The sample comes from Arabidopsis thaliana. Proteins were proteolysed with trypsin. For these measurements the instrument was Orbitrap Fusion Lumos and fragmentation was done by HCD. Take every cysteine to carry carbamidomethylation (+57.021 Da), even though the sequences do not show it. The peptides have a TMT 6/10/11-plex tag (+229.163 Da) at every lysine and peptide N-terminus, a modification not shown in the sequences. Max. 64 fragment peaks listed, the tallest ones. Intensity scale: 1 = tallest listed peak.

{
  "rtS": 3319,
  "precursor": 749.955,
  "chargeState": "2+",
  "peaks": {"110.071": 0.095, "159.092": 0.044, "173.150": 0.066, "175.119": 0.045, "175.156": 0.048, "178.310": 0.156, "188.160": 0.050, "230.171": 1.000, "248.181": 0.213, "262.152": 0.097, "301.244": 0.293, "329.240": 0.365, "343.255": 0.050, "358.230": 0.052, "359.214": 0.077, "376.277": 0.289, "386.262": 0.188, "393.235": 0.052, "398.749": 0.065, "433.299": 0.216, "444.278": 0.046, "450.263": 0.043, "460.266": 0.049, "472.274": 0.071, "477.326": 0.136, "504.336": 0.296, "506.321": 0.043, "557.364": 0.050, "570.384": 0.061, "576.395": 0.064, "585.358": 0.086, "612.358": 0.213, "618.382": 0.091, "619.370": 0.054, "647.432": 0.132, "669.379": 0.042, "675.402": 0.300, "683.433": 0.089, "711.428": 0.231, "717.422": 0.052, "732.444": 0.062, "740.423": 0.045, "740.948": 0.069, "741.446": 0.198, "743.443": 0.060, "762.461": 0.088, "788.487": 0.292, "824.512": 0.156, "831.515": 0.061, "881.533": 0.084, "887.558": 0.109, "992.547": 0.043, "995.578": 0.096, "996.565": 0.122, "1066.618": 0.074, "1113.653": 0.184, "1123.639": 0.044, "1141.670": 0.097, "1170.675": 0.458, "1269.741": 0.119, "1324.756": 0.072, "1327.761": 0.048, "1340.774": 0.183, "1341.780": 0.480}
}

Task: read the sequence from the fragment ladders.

The precursor ion (m/z 749.955, charge 2+) has a neutral mass of 1497.895 Da.

y series, C-terminal end first, starting from the mass of water plus a proton (19.018):
y1 376.277: +357.259 = K(+229.16)
y2 433.299: +57.022 = G
y3 504.336: +71.037 = A
y4 618.382: +114.046 = N
y5 675.402: +57.020 = G
y6 788.487: +113.085 = L/I
y7 887.558: +99.071 = V
y9 1113.653: +226.095 = perhaps E + P (order unknown)
y10 1170.675: +57.022 = G
How far from the last y ion to MH+? 328.23 = V with the terminal +229.16

Starting from a proton (1.007), the b series reads from the N-terminus:
b1 329.240: +328.233 = V with the terminal +229.16
b2 386.262: +57.022 = G
b4 612.358: +226.096 = perhaps E + P (order unknown)
b5 711.428: +99.070 = V
b6 824.512: +113.084 = L/I
b7 881.533: +57.021 = G
b8 995.578: +114.045 = N
b9 1066.618: +71.040 = A
b10 1123.639: +57.021 = G
What is left from the last b ion to MH+ less water: 357.25 = K(+229.16)

Partial sequence: VG{226.096}VLGNAGK. Leu and Ile weigh the same, so both are written L.

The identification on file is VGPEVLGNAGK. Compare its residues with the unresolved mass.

PE accounts for the 226.096 gap (calc. 226.095).
Peptide mass: 1497.892 Da (calculated).

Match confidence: very high
Identified fragments:
| m/z | ion |
|---|---|
| 230.17 | intact tag |
| 1170.68 | y(10) |
| 329.24 | b(1) |
| 675.40 | y(5) |
| 504.34 | y(3) |
| 301.24 | a(1) |
| 788.49 | y(6) |
| 376.28 | y(1) |
| 711.43 | b(5) |
| 433.30 | y(2) |
| 612.36 | b(4) |
| 741.45 | prec-17^2 |
| 386.26 | b(2) |
| 1113.65 | y(9) |
| 824.51 | b(6) |
| 887.56 | y(7) |
| 995.58 | b(8) |
| 618.38 | y(4) |
| 683.43 | a(5) |
| 881.53 | b(7) |
| 1066.62 | b(9) |
| 740.95 | prec-18^2 |
| 444.28 | y(7)^2 |
| 1123.64 | b(10) |